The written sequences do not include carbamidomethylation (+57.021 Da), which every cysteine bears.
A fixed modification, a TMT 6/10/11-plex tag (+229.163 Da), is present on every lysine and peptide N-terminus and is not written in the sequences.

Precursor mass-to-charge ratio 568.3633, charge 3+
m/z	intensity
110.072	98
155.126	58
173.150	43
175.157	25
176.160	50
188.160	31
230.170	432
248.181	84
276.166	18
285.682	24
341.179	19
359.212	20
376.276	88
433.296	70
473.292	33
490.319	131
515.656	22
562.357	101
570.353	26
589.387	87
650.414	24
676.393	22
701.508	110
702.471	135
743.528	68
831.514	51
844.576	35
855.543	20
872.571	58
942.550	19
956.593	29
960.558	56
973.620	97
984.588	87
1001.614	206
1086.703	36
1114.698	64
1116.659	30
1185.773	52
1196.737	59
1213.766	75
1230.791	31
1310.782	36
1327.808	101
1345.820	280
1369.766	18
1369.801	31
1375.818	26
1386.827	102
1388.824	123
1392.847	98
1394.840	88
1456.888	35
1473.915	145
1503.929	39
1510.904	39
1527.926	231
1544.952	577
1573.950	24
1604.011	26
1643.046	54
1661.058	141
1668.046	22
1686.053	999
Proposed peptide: KREELVNK 99%
PTMs: only the fixed ones
Chemical formula: C67[13C]12H138N17[15N]3O20
Theoretical neutral mass: 1702.0710 Da
Cleavages seen: 7 of 7
Order not shown by the fragments: none
Assigned peaks:
y1 376.28
y2 490.32
y3 589.39
y4 702.47
y5 831.51
y6 960.56
y7 1116.66
b2 743.53
b3 872.57
b4 1001.61
b5 1114.70
b6 1213.77
b7 1327.81
y2-NH3 473.29
y6-H2O 942.55
b3-NH3 855.54
b4-NH3 984.59
b6-NH3 1196.74
b7-NH3 1310.78
a3 844.58
a4 973.62
a5 1086.70
a6 1185.77
p-H2O 3+ 562.36
whole tag 230.17

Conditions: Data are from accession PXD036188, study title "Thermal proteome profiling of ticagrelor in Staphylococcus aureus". The sample under study is from Staphylococcus aureus. Sample conditions: tmt mix: ticagrelor doses and temperatures (2D thermal proteome profiling). enzyme=trypsin. Run on Q Exactive.